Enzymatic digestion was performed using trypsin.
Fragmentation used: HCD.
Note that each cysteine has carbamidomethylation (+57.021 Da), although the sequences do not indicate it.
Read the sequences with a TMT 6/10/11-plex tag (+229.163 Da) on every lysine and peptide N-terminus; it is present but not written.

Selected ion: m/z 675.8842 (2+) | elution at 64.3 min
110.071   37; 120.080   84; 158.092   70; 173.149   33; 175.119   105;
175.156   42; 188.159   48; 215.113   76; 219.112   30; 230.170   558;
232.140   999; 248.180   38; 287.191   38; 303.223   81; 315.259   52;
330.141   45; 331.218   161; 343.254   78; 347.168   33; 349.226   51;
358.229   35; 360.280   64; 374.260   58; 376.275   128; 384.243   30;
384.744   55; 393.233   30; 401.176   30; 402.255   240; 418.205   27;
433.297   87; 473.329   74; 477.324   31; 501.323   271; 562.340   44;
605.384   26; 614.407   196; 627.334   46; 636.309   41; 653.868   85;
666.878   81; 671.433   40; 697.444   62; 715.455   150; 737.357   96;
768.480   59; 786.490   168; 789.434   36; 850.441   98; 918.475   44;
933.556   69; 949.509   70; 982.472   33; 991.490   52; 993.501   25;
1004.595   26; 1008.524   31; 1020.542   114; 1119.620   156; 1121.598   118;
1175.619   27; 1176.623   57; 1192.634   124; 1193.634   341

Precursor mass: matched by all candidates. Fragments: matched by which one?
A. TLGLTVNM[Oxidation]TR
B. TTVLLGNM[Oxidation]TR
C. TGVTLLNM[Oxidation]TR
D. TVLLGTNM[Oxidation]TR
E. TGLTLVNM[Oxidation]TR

Option A. Matched b and y ions stand at 9 for A, 3 for B, 3 for C, 3 for D and 7 for E.

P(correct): 98%
Annotated peaks: 158.092 [y1-NH3] | 175.119 [y1] | 230.170 [intact tag] | 303.223 [a1] | 331.218 [b1] | 473.329 [a3] | 501.323 [b3] | 614.407 [b4] | 636.309 [y5] | 666.878 [prec-H2O(2+)] | 697.444 [b5-H2O] | 715.455 [b5] | 737.357 [y6] | 850.441 [y7] | 1020.542 [y9]